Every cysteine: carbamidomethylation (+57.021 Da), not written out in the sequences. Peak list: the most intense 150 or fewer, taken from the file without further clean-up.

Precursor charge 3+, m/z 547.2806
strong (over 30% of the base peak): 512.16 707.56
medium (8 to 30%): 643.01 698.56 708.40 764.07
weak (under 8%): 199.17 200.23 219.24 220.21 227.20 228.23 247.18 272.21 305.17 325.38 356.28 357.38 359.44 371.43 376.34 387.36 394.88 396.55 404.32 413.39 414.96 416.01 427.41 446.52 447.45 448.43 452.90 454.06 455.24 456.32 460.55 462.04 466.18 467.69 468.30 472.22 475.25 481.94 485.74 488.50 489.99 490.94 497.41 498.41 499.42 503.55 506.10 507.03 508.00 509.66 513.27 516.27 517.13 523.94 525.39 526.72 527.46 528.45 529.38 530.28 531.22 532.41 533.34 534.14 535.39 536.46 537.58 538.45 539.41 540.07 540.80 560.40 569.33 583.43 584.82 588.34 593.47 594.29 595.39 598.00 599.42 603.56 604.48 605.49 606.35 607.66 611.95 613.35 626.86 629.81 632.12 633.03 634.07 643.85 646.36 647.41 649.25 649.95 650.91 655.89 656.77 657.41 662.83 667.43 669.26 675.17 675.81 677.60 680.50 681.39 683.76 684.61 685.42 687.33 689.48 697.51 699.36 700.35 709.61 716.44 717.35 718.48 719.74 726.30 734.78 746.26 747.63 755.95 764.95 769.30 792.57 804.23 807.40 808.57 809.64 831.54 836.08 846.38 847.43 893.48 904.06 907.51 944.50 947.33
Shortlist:
- IIEVNGANIESESHK	probable
Modifications: none
Molecular formula: C69H114N20O26
Precursor mass error: -0.8 ppm
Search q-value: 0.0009
Observed mass: 1638.820 Da
Annotation: 707.56 = y13++ | 643.01 = y12++ | 764.07 = y14++ | 698.56 = y13-H2O++ | 593.47 = y11++ | 227.20 = b2 | 199.17 = a2 | 509.66 = y14+++

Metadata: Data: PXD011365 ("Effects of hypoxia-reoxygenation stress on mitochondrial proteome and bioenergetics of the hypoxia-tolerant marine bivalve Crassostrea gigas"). Sample origin: Magallana gigas. Experimental condition: material: gill mitochondria; extract: phosphoprotein-enriched mitochondrial proteins. Digestion: trypsin. Fragment masses are of low resolution, good to about 0.5 m/z.